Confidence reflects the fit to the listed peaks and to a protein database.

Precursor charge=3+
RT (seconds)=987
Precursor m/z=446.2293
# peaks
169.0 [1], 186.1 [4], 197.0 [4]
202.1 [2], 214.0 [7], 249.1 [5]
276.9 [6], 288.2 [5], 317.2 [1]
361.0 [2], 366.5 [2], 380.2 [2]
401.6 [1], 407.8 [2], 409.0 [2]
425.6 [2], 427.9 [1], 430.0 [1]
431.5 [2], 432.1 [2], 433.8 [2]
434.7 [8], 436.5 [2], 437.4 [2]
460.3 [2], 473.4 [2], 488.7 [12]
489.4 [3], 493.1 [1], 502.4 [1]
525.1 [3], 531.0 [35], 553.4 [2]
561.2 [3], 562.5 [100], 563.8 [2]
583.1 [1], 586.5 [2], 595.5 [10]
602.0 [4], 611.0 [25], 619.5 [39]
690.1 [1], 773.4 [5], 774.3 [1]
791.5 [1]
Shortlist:
* VNFGKTEEDVAK [high, 99%]
Molecular formula: C58H93N15O21
Precursor mass error: -0.7 ppm
Matched intensity: 64%
From protein: Glycosyl hydrolase (Amuc_1120, B2UR61)
Protein's organism: Akkermansia muciniphila
Observed mass: 1335.666 Da
Residues the ladder does not order: G4-E7, E8-A11
Matched peaks:
m/z 561.2: y5
m/z 488.7: y9^2
m/z 562.5: y10^2
m/z 619.5: y11^2
m/z 214.0: b2
m/z 361.0: b3
m/z 595.5: b11^2
m/z 611.0: y11-NH3^2
m/z 197.0: b2-NH3
m/z 186.1: a2

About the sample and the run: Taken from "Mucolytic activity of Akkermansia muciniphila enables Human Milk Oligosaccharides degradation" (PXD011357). Species sampled: Akkermansia muciniphila ATCC BAA-835. The study asks whether Akkermansia muciniphila can grow on human milk and degrade human milk oligosaccharides using its mucin-degrading enzymes. Label-free proteomics compared cells grown in basal medium with purified mucin (15 h) against cells grown with 10% human milk (48 h), with 4 biological replicates each and each gel lane cut into three slices. Enzyme used for proteolysis: trypsin. Acquisition details: instrument LTQ Orbitrap, fragmentation CID. Expect fragment mass errors of up to 0.5 m/z.